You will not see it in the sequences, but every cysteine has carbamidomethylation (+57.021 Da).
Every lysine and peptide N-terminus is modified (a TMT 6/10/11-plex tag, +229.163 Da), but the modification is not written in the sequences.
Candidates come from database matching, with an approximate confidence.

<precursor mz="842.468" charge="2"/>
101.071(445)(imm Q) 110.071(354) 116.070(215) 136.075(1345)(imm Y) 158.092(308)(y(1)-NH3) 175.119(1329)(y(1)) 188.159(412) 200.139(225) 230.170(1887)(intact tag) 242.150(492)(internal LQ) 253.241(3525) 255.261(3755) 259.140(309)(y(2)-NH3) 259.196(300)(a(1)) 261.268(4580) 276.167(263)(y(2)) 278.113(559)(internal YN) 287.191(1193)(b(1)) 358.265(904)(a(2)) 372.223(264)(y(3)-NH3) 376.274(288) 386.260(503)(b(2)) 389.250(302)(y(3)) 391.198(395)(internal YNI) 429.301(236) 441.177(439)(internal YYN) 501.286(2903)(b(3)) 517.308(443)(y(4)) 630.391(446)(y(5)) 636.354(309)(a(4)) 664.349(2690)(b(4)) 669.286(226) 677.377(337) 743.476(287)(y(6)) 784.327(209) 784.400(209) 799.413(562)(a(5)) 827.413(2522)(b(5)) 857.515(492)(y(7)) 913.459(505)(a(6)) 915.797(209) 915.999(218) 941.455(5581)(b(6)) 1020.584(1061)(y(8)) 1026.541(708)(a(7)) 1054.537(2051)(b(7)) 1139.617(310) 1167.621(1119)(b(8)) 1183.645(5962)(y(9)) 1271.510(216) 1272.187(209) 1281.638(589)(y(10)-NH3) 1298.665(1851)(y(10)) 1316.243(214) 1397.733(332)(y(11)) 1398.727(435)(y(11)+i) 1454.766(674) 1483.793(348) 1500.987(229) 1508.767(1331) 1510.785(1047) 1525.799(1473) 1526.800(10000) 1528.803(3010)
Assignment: GVDYYNILQLTR
Assignment confidence: very strong
Close rivals: none
Mods: only the fixed ones | Formula: C74[13C]4H123N18[15N]O22 | Monoisotopic mass: 1682.9195 Da | Explained intensity: 55% | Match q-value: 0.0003 | Residues whose order the peaks leave open: none

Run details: The material is from Mytilus galloprovincialis. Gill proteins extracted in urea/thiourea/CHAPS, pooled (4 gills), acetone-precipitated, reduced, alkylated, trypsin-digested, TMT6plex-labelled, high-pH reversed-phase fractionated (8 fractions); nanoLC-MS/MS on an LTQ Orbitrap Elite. Sample details: run type: fraction series; material: gills; mixed conditions: control, solvent control (acetone) and TDCPP 10 µg/L at 7 and 28 days; extract: high pH reversed-phase peptide fraction; fraction: fraction 6. Protease used: trypsin. Acquisition instrument: LTQ Orbitrap Elite.